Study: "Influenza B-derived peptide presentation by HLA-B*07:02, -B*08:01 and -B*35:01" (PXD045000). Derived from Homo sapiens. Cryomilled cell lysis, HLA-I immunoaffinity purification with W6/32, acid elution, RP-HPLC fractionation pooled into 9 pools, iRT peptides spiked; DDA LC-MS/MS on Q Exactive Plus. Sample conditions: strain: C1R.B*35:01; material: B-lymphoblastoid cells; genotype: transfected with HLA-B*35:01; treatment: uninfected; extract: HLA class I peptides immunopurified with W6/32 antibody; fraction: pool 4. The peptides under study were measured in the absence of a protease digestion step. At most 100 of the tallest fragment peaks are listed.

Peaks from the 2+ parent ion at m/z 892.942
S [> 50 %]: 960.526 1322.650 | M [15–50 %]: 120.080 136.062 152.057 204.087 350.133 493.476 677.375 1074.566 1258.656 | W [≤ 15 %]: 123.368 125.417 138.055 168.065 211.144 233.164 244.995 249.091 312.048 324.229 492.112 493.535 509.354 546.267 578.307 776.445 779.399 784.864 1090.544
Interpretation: SDFITM(ox)NPSVVQRAFG - probable
Mods: oxidation on M6
Elemental formula: C78H121N21O25S
Calculated mass: 1783.8563 Da
Explained intensity: 62%
Bond coverage: 7 of 15
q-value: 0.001
Species: Homo sapiens
Observed mass: 1783.869 Da
Order not shown by the fragments: S1-F3, T5-M6, P8-S9, Q12-G16
Marked peaks:
| m/z | ion |
|---|---|
| 960.526 | y9 |
| 1322.650 | y12 |
| 1074.566 | y10 |
| 350.133 | b3 |
| 677.375 | y6 |
| 120.080 | imm F |
| 1258.656 | y12-CH4SO |
| 578.307 | y5 |
| 776.445 | y7 |
| 249.091 | internal-TM(ox) |